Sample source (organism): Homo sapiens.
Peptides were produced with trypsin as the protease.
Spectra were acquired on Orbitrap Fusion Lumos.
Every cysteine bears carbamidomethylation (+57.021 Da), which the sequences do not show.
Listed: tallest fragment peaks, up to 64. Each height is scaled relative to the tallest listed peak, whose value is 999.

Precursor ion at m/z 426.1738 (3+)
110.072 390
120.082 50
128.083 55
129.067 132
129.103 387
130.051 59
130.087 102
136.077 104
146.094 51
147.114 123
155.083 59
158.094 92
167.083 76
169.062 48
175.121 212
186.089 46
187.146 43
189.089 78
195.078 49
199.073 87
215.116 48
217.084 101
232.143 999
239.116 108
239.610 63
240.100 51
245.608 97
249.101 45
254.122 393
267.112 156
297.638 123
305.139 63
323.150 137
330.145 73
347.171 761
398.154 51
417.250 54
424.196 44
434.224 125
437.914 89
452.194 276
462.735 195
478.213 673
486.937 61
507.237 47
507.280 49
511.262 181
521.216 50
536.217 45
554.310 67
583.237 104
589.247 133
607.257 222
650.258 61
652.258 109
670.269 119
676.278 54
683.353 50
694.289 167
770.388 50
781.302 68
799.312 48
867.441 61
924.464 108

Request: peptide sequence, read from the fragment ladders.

In neutral form, the 3+ precursor at m/z 426.1738 has a mass of 1275.500 Da.

y ladder (C-terminus first), start = water + proton (19.018):
y1 175.121: +156.103 = R
y2 232.143: +57.022 = G
y3 347.171: +115.028 = D
y4 478.213: +131.042 = M
y5 607.257: +129.044 = E
y6 694.289: +87.032 = S
Intact peptide (MH+) less the final y ion: 582.22 = a gap of unknown composition

The b ions, taken from the N-terminus, build up from a proton (1.007):
b2 186.089: +185.082 = a gap that may be A + N, or G + Q (this step gives no order)
b3 323.150: +137.061 = H
b4 452.194: +129.044 = E
b5 583.237: +131.043 = M
b6 670.269: +87.032 = S
b7 799.312: +129.043 = E

These steps get as far as {185.082}HEMSEMDGR, leaving the gaps open.

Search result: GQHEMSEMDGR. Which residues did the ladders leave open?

GQ weighs 185.080, for the gap of 185.082.
Its calculated mass is 1275.497 Da, and the precursor gives 1275.500.

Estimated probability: 0.99
Marked peaks: 232.143: y2, 347.171: y3, 478.213: y4, 110.072: imm(H), 452.194: b4, 607.257: y5, 175.121: y1, 694.289: y6, 267.112: int. HE, 323.150: b3, 589.247: y5-H2O, 670.269: b6, 652.258: b6-H2O, 239.116: int. HE-CO, 583.237: b5, 217.084: int. SE, 158.094: a2, 199.073: int. SE-H2O, 189.089: int. SE-CO, 330.145: y3-NH3, 781.302: b7-H2O, 305.139: b3-H2O, 239.610: y4++, 676.278: y6-H2O, 398.154: int. HEM, 215.116: y2-NH3, 169.062: b2-NH3, 799.312: b7, 186.089: b2, 249.101: int. HE-H2O, 424.196: a4